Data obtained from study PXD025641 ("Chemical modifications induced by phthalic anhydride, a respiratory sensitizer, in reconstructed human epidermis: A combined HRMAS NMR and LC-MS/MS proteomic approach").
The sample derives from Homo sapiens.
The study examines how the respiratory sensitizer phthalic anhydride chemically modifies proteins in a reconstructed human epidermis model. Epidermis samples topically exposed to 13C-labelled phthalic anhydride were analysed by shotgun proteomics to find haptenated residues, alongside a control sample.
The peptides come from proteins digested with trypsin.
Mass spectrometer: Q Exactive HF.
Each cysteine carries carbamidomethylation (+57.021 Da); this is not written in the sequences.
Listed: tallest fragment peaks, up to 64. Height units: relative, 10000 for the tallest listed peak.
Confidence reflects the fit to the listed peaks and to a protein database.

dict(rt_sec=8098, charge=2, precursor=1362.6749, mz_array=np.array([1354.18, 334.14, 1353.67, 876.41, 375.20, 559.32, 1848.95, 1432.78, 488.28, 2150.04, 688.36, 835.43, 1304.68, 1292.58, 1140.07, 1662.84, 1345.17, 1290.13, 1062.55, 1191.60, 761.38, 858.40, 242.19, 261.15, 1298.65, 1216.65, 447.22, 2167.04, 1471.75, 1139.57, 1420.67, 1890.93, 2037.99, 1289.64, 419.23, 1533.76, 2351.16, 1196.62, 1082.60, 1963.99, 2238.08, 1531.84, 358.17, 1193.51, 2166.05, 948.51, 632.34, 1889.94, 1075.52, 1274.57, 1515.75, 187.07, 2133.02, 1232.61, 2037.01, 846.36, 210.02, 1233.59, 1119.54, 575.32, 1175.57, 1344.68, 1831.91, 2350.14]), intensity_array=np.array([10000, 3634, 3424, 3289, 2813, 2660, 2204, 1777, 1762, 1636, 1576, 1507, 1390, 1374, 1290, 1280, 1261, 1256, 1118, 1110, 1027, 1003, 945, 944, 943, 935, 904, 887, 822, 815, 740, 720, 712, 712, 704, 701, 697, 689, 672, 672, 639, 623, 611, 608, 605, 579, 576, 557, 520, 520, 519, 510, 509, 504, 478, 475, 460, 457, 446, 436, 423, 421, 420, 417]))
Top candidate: EGFLKGEDGEMVKLENLFEALNNK (probable, 90%)
Chemical formula: C120H190N30O40S
Calculated monoisotopic mass: 2723.3476 Da
Mass error: -4.5 ppm
Explained intensity: 82%
Bonds covered: 19 of 23
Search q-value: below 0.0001
Protein match: Caspase-14 (CASP14, P31944)
Location: 92-115
Species: Homo sapiens
Precursor neutral mass: 2723.335 Da
Residues whose order the peaks leave open: E1-G2, G9-M11, N23-K24
Peaks accounted for: 1354.18: parent-NH3++, 334.14: b3, 1353.67: parent-H2O++, 876.41: b8, 375.20: y3, 559.32: y5, 1848.95: y16, 1432.78: y12, 488.28: y4, 2150.04: y19, 688.36: y6, 835.43: y7, 1304.68: y11, 1292.58: b12, 1140.07: y20++ 13C, 1062.55: y9, 1191.60: y10, 761.38: b7, 858.40: b8-H2O, 242.19: internal LK, 261.15: y2, 447.22: b4, 1139.57: y20++, 1420.67: b13, 419.23: a4, 1533.76: b14, 2351.16: b21 13C, 1963.99: y17, 1531.84: y13, 358.17: y3-NH3, 1193.51: b11, 2166.05: b19, 948.51: y8, 632.34: b6, 1889.94: b17, 1075.52: y19++, 1274.57: b12-H2O, 1515.75: b14-H2O, 187.07: b2, 2133.02: y19-NH3, 1232.61: b22++, 2037.01: b18, 575.32: b5, 1175.57: b21++, 1831.91: y16-NH3, 2350.14: b21